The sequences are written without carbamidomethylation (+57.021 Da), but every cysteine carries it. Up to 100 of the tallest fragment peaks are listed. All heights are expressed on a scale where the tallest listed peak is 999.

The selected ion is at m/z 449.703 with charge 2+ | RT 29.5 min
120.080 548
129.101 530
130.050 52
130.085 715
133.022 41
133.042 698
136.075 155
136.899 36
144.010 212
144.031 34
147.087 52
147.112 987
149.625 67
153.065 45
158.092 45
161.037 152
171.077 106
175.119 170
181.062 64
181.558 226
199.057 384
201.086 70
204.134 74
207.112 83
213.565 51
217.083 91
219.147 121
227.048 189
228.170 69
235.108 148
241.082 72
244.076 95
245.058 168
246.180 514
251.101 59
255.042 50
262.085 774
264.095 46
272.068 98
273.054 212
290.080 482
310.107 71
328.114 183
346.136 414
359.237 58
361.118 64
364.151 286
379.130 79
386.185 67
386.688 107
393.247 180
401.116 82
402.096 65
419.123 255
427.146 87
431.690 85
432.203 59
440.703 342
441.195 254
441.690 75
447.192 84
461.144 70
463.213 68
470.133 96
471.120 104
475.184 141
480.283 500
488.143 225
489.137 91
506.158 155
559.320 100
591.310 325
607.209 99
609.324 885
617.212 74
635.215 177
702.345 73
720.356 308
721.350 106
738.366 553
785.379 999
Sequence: CEESFVK - near certain, 99%
PTMs: only the fixed ones
Precursor neutral mass: 897.391 Da
Residues the ladder does not order: none
Annotation:
- y_1, 147.112
- y_2, 246.180
- y_3, 393.247
- y_4, 480.283
- y_5, 609.324
- y_6, 738.366
- b_2, 290.080
- b_3, 419.123
- b_4, 506.158
- y_1-18, 129.101
- y_1-17, 130.085
- y_2-18, 228.170
- y_5-18, 591.310
- y_6-18, 720.356
- y_6-17, 721.350
- b_2-18, 272.068
- b_3-18, 401.116
- b_4-18, 488.143
- b_5-18, 635.215
- a_1, 133.042
- a_2, 262.085
- parent-18^2+, 440.703
- parent-17^2+, 441.195
- int(SF-28), 207.112
- int(ES), 217.083
- int(SF), 235.108
- int(ESF), 364.151
- F immonium, 120.080

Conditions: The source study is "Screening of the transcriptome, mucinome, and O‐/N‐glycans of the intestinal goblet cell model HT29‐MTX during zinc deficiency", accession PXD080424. The sample comes from Homo sapiens. The digestion used trypsin. Precursors were fragmented using HCD; instrument: Orbitrap Eclipse.